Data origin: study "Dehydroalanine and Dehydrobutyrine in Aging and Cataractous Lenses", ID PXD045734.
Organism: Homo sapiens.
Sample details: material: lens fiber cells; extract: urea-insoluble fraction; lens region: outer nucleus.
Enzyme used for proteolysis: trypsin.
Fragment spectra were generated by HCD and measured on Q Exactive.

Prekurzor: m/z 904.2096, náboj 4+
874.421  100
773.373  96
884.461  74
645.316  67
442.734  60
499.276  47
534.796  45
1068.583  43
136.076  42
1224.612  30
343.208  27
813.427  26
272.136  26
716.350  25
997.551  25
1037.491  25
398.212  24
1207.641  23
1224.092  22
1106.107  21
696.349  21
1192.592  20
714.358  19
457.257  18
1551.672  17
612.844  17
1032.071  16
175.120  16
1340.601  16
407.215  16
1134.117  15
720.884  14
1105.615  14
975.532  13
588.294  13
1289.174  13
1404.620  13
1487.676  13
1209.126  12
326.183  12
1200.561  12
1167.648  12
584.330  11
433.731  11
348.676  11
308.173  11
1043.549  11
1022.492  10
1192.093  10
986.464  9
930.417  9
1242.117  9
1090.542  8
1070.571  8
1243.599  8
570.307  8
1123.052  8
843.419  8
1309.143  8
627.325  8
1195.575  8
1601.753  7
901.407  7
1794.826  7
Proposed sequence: RN(deam)GQLGSVALAVGFSLALGHLFGM(ox)YYTGAGMNPAR (probable, 95%)
Modifications: deamidation on N2 and oxidation on M24
Calculated monoisotopic mass: 3612.7970 Da
Precursor error: +3.4 ppm
Matched intensity: 90%
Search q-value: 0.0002
Protein: Lens fiber major intrinsic protein (MIP, P30301)
Position in protein: 153-187
Species: Homo sapiens
Observed mass: 3612.809 Da
Order not fixed by the main ion series: R1-N2, G3-L5, F14-A17, L18-G19, P33-A34
Annotated peaks: 136.076 (Y immonium) | 175.120 (y1) | 272.136 (b2) | 308.173 (int LGH) | 326.183 (y3-NH3) | 343.208 (y3) | 348.676 (b7-H2O++) | 398.212 (b8-H2O++) | 407.215 (b8++) | 433.731 (b9-H2O++) | 442.734 (b9++) | 457.257 (y4) | 499.276 (b10++) | 534.796 (b11++) | 570.307 (b5) | 584.330 (b12++) | 588.294 (y5) | 612.844 (b13++) | 627.325 (b6) | 645.316 (y6) | 696.349 (b7-H2O) | 714.358 (b7) | 716.350 (y7) | 720.884 (b15-H2O++) | 773.373 (y8) | 813.427 (b8) | 874.421 (y9) | 884.461 (b9) | 901.407 (y16++) | 975.532 (b20++) | 986.464 (y18++) | 997.551 (b10) | 1032.071 (b21++) | 1037.491 (y10) | 1068.583 (b11) | 1105.615 (b22++) | 1106.107 (b22++ iso1) | 1134.117 (b23++) | 1167.648 (b12) | 1192.093 (y23-CH4SO++) | 1192.592 (y23-CH4SO++ iso1) | 1195.575 (y22++) | 1200.561 (y11) | 1207.641 (b24++) | 1224.092 (y23++) | 1289.174 (b25++) | 1309.143 (y25++) | 1340.601 (y13-CH4SO) | 1404.620 (y13) | 1487.676 (y14-CH4SO) | 1551.672 (y14)